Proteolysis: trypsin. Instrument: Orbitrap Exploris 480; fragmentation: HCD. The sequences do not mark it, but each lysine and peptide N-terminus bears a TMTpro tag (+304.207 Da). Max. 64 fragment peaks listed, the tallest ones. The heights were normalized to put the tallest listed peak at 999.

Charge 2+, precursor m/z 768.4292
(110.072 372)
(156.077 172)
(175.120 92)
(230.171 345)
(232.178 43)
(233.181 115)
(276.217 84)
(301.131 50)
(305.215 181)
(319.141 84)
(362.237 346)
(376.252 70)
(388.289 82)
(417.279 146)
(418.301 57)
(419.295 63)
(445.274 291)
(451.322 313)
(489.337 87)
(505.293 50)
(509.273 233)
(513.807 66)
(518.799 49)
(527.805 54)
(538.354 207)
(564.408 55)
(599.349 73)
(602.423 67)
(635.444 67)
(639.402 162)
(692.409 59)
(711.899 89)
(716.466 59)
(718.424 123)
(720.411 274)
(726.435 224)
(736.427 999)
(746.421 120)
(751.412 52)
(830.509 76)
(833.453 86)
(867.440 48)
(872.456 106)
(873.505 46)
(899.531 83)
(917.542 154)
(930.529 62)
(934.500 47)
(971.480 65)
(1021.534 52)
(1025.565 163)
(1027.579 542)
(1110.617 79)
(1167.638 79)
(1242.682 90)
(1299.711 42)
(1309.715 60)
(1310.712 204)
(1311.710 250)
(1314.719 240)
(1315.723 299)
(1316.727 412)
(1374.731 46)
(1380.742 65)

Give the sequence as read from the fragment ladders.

For the precursor at m/z 768.4292 in charge state 2+, the neutral mass is 1534.844 Da.

y series, C-terminal end first, starting from the mass of water plus a proton (19.018):
y1 451.322: +432.304 = K(+304.21)
y2 538.354: +87.032 = S
y3 639.402: +101.048 = T
y4 726.435: +87.033 = S
y5 873.505: +147.070 = F
y6 930.529: +57.024 = G
y7 1027.579: +97.050 = P
Intact peptide (MH+) less the final y ion: 508.27 = possibly C + T, or G + M(+15.99), after taking off the terminal +304.21

b ladder from the N-terminus, baseline proton = 1.007:
b1 362.237: +361.230 = G with the terminal +304.21
b2 509.273: +147.036 = M(+15.99)

The peptide assignment is GM(+15.99)PGFSTSK, for which the calculated mass is 1534.831 Da.

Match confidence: confident
Peaks accounted for: 305.215 = tag ion; 362.237 = b1; 445.274 = b2-CH4SO; 451.322 = y1; 505.293 = y7-H2O(2+); 509.273 = b2; 538.354 = y2; 599.349 = b4-CH4SO; 639.402 = y3; 726.435 = y4; 736.427 = prec-CH4SO(2+); 746.421 = b5-CH4SO; 833.453 = b6-CH4SO; 873.505 = y5; 930.529 = y6; 934.500 = b7-CH4SO; 1021.534 = b8-CH4SO; 1027.579 = y7; 1110.617 = y8-CH4SO